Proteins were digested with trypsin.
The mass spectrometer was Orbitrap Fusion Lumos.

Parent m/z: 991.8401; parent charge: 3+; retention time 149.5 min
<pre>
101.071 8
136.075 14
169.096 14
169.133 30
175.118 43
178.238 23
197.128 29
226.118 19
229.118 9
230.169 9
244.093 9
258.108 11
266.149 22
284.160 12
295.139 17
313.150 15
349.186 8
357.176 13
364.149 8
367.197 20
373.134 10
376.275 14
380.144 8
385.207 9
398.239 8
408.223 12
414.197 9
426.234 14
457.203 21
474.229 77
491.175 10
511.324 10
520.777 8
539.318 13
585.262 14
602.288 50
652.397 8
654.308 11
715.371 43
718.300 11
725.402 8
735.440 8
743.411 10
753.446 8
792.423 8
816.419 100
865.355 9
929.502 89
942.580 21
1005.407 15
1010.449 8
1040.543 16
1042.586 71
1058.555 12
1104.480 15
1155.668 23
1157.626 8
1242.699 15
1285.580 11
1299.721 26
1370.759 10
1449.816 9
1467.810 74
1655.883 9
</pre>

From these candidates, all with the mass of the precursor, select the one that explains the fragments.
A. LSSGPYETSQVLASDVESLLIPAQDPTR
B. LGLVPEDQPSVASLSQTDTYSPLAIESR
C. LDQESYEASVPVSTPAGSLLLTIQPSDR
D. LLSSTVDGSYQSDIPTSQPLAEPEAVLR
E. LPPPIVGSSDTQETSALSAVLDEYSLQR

Final answer: C, LDQESYEASVPVSTPAGSLLLTIQPSDR. Matched fragment ions of the b and y series: 1 for A, 1 for B, 16 for C, 1 for D and 1 for E.

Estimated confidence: 99%
Peak annotations: imm Q 101.071; imm Y 136.075; internal PA 169.096; internal VP-CO 169.133; y1 175.118; internal VP 197.128; internal QP 226.118; b2 229.118; internal DQ 244.093; internal QE 258.108; internal SVP-H2O 266.149; internal SVP 284.160; internal QPS-H2O 295.139; internal QPS 313.150; y6-H2O++ 349.186; b3 357.176; internal YEA 364.149; internal DQE 373.134; internal ESY 380.144; internal PVST 385.207; internal IQPS 426.234; y4-NH3 457.203; y4 474.229; internal PAGSLL 539.318; y5-NH3 585.262; y5 602.288; y6 715.371; b6-H2O 718.300; y14-H2O++ 725.402; y7 816.419; b7 865.355; y8 929.502; b9-H2O 1005.407; y9 1042.586; b10-H2O 1104.480; y10 1155.668; y11 1242.699; y12 1299.721; y13 1370.759; y14 1467.810; y16 1655.883